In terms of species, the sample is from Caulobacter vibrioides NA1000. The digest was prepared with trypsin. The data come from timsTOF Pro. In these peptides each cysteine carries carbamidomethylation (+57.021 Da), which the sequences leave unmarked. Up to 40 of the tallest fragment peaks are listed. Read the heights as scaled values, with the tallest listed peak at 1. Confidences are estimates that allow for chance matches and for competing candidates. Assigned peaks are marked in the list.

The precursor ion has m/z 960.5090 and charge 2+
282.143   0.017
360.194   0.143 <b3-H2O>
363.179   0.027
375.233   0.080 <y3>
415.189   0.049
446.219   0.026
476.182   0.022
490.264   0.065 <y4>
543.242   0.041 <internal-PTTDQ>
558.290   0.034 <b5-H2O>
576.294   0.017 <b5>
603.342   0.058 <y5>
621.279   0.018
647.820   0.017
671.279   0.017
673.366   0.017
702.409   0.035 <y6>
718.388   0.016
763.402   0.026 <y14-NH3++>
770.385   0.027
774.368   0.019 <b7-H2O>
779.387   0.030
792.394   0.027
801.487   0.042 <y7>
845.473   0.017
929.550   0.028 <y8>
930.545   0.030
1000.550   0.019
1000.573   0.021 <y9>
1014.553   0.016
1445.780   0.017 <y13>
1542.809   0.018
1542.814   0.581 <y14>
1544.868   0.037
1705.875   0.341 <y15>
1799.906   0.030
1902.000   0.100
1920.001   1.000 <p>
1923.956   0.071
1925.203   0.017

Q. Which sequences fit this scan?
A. LTYPTTDQAQVVLDVTR (high)

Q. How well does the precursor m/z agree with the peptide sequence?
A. The expected m/z is 960.5073, making the error +1.8 ppm.

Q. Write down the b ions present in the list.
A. b5.

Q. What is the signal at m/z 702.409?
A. Peak m/z 702.409 -> y6: the last 6 residues (VLDVTR), charge 1+.

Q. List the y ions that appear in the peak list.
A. y3, y4, y5, y6, y7, y8, y9, y13, y14 and y15.